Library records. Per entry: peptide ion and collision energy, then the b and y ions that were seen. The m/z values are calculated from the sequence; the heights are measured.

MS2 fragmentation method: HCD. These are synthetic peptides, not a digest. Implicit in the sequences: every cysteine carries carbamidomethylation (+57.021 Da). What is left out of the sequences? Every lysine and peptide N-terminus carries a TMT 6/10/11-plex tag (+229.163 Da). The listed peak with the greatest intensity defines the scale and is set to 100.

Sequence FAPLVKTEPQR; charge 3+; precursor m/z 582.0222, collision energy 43
• 175.119(77.0) y1
• 303.178(3.0) y2
• 377.239(85.0) b1
• 400.230(100.0) y3
• 448.276(94.0) b2
• 494.293(5.0) y6^2
• 529.273(7.0) y4
• 545.328(9.0) b3
• 557.873(24.0) b6^2
• 600.369(4.0) y8^2
• 608.397(12.0) b7^2
• 630.321(15.0) y5
• 648.896(37.0) y9^2
• 658.413(37.0) b4
• 672.918(18.0) b8^2
• 684.414(17.0) y10^2
• 721.445(3.0) b9^2
• 757.481(14.0) b5
• 785.474(6.0) b10^2
• 987.578(6.0) y6
• 1086.647(5.0) y7
• 1296.784(8.0) y9

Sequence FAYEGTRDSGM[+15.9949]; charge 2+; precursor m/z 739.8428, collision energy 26
• 166.053(10.0) y1
• 223.075(14.0) y2
• 310.107(7.0) y3
• 377.239(41.0) b1
• 448.276(40.0) b2
• 527.780(24.0) b7^2
• 585.293(100.0) b8^2
• 611.339(24.0) b3
• 628.809(11.0) b9^2
• 657.320(39.0) b10^2
• 797.403(12.0) b5
• 868.346(18.0) y8
• 898.451(19.0) b6
• 1031.410(37.0) y9
• 1102.447(47.0) y10

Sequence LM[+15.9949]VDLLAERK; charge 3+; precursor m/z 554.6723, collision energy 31
• 266.692(13.0) y2^2
• 343.254(5.0) b1
• 366.732(2.0) y4^2
• 376.276(8.0) y1
• 423.274(1.0) y5^2
• 479.816(100.0) y6^2
• 490.290(2.0) b2
• 537.329(1.0) y7^2
• 586.864(3.0) y8^2
• 643.871(3.0) b9^2
• 660.381(4.0) y9^2
• 704.385(27.0) b4
• 817.469(9.0) b5
• 930.553(2.0) b6
• 1001.590(1.0) b7
• 1130.633(3.0) b8

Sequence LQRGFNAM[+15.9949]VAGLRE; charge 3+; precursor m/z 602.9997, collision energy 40
• 148.060(13.0) y1
• 304.162(14.0) y2
• 314.211(28.0) b3^2
• 342.721(8.0) b4^2
• 343.254(27.0) b1
• 416.256(23.0) b5^2
• 417.246(9.0) y3
• 471.313(30.0) b2
• 473.277(53.0) b6^2
• 474.267(44.0) y4
• 508.796(55.0) b7^2
• 545.304(100.0) y5
• 631.847(12.0) b9^2
• 644.373(63.0) y6
• 695.877(13.0) b11^2
• 752.419(2.0) b12^2
• 791.408(3.0) y7
• 831.504(4.0) b5
• 862.445(2.0) y8
• 945.547(4.0) b6
• 1016.584(5.0) b7

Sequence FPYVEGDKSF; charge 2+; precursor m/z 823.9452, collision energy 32
• 377.239(75.0) b1
• 474.291(4.0) b2
• 610.376(42.0) y3
• 635.829(12.0) y9^2
• 637.355(9.0) b3
• 697.890(9.0) b8^2
• 725.403(3.0) y4
• 736.423(9.0) b4
• 741.406(9.0) b9^2
• 782.425(24.0) y5
• 865.466(11.0) b5
• 911.467(21.0) y6
• 922.487(2.0) b6
• 1010.536(14.0) y7
• 1037.514(22.0) b7
• 1173.599(8.0) y8
• 1270.652(100.0) y9